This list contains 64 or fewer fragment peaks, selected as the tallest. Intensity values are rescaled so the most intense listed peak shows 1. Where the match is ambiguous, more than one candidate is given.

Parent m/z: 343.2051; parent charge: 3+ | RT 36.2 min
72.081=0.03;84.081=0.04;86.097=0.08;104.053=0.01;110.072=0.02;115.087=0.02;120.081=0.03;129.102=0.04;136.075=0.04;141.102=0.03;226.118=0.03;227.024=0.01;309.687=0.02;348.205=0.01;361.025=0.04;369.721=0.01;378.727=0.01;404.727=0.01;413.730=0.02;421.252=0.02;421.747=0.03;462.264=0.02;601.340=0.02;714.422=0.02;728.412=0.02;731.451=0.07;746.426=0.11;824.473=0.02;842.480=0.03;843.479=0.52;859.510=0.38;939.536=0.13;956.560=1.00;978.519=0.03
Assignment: APQIRSRSL
Probability correct: 99%
Modifications: none | Molecular formula: C43H78N16O13 | Precursor mass error: +0.0 ppm | Explained intensity: 64% | Bonds covered: 5 of 8 | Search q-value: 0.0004 | Source protein: Origin recognition complex subunit 1 (ORC1, Q13415) | Location: 471-479 | Protein's organism: Homo sapiens | Neutral mass: 1026.593 Da | Order taken from the database: S6-L9
Peak identities:
- y4, 462.264
- y5^2+, 309.687
- y6, 731.451
- y7, 859.510
- y8, 956.560
- y5-NH3, 601.340
- y6-NH3, 714.422
- y7-NH3, 842.480
- y7-H2O^2+, 421.252
- y7-NH3^2+, 421.747
- y8-NH3, 939.536
- a2, 141.102
- PQ internal, 226.118
- Imm-L/I, 86.097

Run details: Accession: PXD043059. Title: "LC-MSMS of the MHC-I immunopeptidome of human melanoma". The sample analysed here came from Homo sapiens. Experimental condition: extract: MHC class I immunoprecipitated peptides. No protease digestion was performed before the peptides were measured. Instrument | orbitrap.